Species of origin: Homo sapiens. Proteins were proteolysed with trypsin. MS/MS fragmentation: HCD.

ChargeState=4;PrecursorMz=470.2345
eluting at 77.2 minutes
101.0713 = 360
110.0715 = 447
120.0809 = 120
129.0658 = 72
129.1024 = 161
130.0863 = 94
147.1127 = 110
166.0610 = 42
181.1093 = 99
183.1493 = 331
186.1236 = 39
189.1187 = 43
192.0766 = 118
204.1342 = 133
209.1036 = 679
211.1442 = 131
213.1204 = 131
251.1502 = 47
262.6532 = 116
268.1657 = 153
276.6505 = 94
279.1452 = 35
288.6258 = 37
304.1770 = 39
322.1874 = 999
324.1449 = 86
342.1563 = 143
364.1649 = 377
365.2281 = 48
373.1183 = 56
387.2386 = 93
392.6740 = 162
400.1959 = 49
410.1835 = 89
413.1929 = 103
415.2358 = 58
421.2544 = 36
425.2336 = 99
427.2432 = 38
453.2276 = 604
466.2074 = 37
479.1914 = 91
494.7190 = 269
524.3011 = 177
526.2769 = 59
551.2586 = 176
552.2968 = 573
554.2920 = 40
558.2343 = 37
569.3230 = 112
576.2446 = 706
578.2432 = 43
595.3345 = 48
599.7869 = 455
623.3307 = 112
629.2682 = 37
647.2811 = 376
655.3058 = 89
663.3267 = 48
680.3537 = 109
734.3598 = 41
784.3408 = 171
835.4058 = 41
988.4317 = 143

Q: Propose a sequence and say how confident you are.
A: AHLMVQPLGFHAPDC(+57.02)GK
Confidence in the match: 99%
Other contenders: none

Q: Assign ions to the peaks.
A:
147.11: y1
204.13: y2
364.16: y3
479.19: y4
576.24: y5
288.63: y5²⁺
647.28: y6
324.14: y6²⁺
784.34: y7
392.67: y7²⁺
466.21: y8²⁺
988.43: y9
494.72: y9²⁺
551.26: y10²⁺
599.79: y11²⁺
400.20: y11³⁺
835.41: y15²⁺
209.10: b2
322.19: b3
453.23: b4
552.30: b5
276.65: b5²⁺
680.35: b6
129.10: y1-H2O
130.09: y1-NH3
186.12: y2-H2O
558.23: y5-H2O
629.27: y6-H2O
655.31: y12-NH3²⁺
304.18: b3-H2O
663.33: b6-NH3
181.11: a2
425.23: a4
524.30: a5
183.15: internal PL-CO
211.14: internal PL
251.15: internal HL
268.17: internal PLG
342.16: internal GFH
373.12: internal PDC(+57.02)
413.19: internal GFHA
415.24: internal PLGF
623.33: internal PLGFHA
101.07: imm Q
110.07: imm H
120.08: imm F

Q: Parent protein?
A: S-methylmethionine--homocysteine S-methyltransferase BHMT2 (BHMT2, Q9H2M3), residues 233 to 249.